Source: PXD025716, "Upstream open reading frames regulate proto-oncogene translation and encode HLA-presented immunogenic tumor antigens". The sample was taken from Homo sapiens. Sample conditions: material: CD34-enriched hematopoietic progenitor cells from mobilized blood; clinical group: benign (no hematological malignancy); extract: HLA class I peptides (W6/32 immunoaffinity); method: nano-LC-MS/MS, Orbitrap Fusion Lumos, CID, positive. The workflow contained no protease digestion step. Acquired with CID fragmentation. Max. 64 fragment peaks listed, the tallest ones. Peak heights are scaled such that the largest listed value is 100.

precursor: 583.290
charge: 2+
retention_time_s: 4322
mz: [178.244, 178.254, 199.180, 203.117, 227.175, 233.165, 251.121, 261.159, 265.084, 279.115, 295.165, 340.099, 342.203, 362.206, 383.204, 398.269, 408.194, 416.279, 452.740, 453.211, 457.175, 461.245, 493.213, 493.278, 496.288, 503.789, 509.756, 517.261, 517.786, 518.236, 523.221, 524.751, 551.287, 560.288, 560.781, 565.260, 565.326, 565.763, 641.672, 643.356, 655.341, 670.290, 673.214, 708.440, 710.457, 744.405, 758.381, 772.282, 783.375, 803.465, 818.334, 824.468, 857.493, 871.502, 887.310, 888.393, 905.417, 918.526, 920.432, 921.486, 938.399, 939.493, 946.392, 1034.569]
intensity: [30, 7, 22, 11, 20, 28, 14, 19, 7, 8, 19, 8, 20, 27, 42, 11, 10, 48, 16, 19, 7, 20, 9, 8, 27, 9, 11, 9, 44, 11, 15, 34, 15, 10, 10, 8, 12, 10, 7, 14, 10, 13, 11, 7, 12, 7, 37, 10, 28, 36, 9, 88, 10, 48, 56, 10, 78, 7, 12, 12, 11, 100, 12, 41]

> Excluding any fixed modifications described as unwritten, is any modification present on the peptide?
Yes. Present: oxidation on M3.

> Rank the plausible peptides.
  FLM[Oxidation]DFIHQV, probability 0.99

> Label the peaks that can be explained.
- y(3), 383.204
- y(4), 496.288
- y(5), 643.356
- y(6), 758.381
- y(7), 905.417
- y(7)^2, 453.211
- y(8)^2, 509.756
- b(2), 261.159
- b(3), 408.194
- b(4), 523.221
- b(5), 670.290
- b(6), 783.375
- b(7), 920.432
- b(8)^2, 524.751
- y(7)-17, 888.393
- a(2), 233.165
- parent-64^2, 551.287

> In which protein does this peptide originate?
Nuclear pore complex protein Nup133 (NUP133, Q8WUM0), residues 610 to 618.

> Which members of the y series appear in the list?
y3, y4, y5, y6, y7 and y8.

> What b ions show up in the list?
b2, b3, b4, b5, b6, b7 and b8.

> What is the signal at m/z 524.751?
At m/z 524.751: b(8)^2, corresponding to the first 8 residues (FLMDFIHQ), charge 2+.